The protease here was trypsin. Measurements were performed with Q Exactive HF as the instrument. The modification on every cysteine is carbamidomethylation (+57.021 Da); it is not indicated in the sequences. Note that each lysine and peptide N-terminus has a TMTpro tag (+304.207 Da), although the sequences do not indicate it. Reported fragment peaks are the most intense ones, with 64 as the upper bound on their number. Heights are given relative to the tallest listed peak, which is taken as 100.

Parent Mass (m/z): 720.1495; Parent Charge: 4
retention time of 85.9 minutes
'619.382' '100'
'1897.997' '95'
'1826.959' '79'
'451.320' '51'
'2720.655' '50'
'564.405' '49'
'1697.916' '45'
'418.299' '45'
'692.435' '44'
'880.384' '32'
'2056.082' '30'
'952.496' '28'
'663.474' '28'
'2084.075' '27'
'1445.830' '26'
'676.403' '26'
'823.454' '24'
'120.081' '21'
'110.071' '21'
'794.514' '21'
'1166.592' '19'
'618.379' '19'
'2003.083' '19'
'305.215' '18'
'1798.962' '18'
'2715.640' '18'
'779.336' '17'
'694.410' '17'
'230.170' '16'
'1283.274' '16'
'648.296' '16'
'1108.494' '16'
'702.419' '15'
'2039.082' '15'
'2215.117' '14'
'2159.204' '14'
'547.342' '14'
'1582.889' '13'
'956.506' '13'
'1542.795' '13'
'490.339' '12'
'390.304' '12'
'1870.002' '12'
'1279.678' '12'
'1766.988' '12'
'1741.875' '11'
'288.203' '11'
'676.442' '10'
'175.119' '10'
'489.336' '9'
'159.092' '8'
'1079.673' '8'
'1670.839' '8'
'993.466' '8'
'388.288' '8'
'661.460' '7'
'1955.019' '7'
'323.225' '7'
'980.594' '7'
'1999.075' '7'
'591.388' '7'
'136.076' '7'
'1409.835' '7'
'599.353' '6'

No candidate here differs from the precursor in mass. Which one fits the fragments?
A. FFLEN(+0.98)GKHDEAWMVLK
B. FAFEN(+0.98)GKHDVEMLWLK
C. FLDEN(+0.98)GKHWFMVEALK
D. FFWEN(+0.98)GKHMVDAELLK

Candidate A: FFLEN(+0.98)GKHDEAWMVLK. Matched b and y fragment ions: 14 for A, 2 for B, 2 for C and 3 for D.

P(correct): 0.98
Identified fragments: 110.07 [immonium H], 120.08 [immonium F], 159.09 [immonium W], 305.22 [tag ion], 451.32 [y1], 564.41 [y2], 599.35 [b2], 663.47 [y3], 794.51 [y4], 956.51 [b5], 980.59 [y5], 1445.83 [b7], 1582.89 [b8], 1697.92 [b9], 1798.96 [a10], 1826.96 [b10], 1870.00 [a11], 1898.00 [b11], 2056.08 [a12], 2084.08 [b12], 2215.12 [b13]